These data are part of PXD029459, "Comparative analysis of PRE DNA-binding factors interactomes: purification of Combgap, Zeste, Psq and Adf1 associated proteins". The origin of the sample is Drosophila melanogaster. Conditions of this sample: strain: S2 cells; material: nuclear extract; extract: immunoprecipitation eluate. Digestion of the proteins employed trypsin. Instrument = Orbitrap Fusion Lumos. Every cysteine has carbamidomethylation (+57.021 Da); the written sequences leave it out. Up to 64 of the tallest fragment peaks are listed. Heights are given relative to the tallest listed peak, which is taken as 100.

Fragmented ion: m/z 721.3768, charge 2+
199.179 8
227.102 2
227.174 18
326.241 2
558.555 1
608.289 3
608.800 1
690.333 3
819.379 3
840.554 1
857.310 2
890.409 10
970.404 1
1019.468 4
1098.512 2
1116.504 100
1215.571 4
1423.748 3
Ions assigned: y10 = 1116.50, b2 = 227.17, y8 = 890.41, a2 = 199.18, y9 = 1019.47, y11 = 1215.57, y6 = 690.33, y11++ = 608.29, y7 = 819.38, b3 = 326.24, y10-H2O = 1098.51, internal PQ[+0.9840] = 227.10
Best candidate: LLVPQ[+0.9840]AEGEDELK (0.99)
PTMs: deamidation on Q5
Formula: C63H104N14O24
Calculated mass: 1440.7348 Da
Precursor mass error: +3.0 ppm
Explained intensity: 93%
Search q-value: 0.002
Observed mass: 1440.739 Da